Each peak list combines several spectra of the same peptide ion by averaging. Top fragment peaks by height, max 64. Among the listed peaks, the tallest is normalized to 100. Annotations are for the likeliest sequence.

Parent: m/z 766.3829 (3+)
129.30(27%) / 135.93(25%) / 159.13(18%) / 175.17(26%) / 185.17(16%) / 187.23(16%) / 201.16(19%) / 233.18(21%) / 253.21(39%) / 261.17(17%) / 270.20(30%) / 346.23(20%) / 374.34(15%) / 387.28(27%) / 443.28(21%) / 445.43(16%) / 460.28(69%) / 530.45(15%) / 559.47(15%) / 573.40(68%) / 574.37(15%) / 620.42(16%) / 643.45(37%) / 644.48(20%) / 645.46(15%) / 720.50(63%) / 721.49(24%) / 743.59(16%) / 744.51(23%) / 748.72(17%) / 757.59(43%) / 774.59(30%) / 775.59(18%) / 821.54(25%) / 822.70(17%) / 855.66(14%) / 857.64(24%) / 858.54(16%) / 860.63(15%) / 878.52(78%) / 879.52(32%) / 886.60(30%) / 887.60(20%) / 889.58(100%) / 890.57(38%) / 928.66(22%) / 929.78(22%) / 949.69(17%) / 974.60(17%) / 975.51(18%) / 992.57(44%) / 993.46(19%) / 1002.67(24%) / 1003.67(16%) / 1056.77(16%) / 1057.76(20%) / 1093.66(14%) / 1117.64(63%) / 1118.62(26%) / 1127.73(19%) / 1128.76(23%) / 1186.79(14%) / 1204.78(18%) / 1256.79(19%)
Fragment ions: y(1) +R 175.17, y(3) +GN 346.23, y(4) +N 460.28, y(5) +I 573.40, y(6) +F 720.50, y(7) +T 821.54, y(8) +G 878.52, y(9) +N 992.57, y(10) +T 1093.66, b(2) +IR 270.20, b(2)++ 135.93, b(4) +PY 530.45, b(5) +L 643.45, b(6) +M 774.59, b(7) +D 889.58, b(7)++ 445.43, b(8) +L 1002.67, b(9) +D 1117.64, b(9)++ 559.47, b(10) +S 1204.78, y(4)-NH3 443.28, y(9)-NH3 975.51, b(2)-NH3 253.21, y(9)-H2O or a(8) 974.60, y(5) isotope 574.37, b(5) isotope 644.48, y(6) isotope 721.49, b(6) isotope 775.59, y(8) isotope 879.52, b(7) isotope 890.57, y(9) isotope 993.46, b(8) isotope 1003.67, b(9) isotope 1118.62
Candidates:
1. IRPYLMDLDSTNGTFINGNR (very high)
Modified residues: none; Elemental formula: C99H157N29O32S; Residues whose order the peaks leave open: I1-R2, P3-Y4, G18-N19

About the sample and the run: The sample was prepared from Zea mays. The experiment used HCD for fragmentation. Fragments were measured at unit resolution, so match them within 0.5 m/z.